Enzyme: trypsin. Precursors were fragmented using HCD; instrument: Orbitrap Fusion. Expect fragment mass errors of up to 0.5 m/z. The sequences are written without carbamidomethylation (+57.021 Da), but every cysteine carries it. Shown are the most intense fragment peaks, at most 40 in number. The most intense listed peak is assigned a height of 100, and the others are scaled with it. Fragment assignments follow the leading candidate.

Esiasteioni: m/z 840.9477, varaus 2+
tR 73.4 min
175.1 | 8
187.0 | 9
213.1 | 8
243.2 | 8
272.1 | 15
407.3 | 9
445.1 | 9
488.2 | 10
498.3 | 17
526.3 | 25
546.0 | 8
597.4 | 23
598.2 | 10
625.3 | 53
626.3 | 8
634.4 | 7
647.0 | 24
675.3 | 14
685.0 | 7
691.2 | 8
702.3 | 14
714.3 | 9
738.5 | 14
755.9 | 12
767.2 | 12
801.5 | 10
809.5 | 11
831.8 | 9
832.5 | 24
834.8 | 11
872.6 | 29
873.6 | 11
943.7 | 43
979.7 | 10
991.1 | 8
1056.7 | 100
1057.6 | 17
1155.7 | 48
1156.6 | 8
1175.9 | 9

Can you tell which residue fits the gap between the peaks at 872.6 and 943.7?
Spacing 71.1 -> alanine (A), residue mass 71.0.

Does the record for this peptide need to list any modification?
No modifications to list.

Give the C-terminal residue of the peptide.
R = arginine.

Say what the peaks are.
y1 = 175.1, y7 = 702.3, y8 = 801.5, y9 = 872.6, y10 = 943.7, y11 = 1056.7, y12 = 1155.7, y13(2+) = 647.0, y14(2+) = 675.3, b5 = 526.3, b6 = 625.3, b7 = 738.5, b8 = 809.5, b10 = 979.7, a5 = 498.3, a6 = 597.4, precursor-18(2+) = 831.8, b6 M+1 = 626.3, y9 M+1 = 873.6, y11 M+1 = 1057.6, y12 M+1 = 1156.6

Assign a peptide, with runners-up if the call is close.
  SMLGHVLAAVQEAGAAR 0.99

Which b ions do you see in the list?
b5, b6, b7, b8 and b10.

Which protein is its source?
Bifunctional protein GlmU (glmU, A0AAX3WD48), residues 41 to 57 (not unique: other genes encoding it, 1).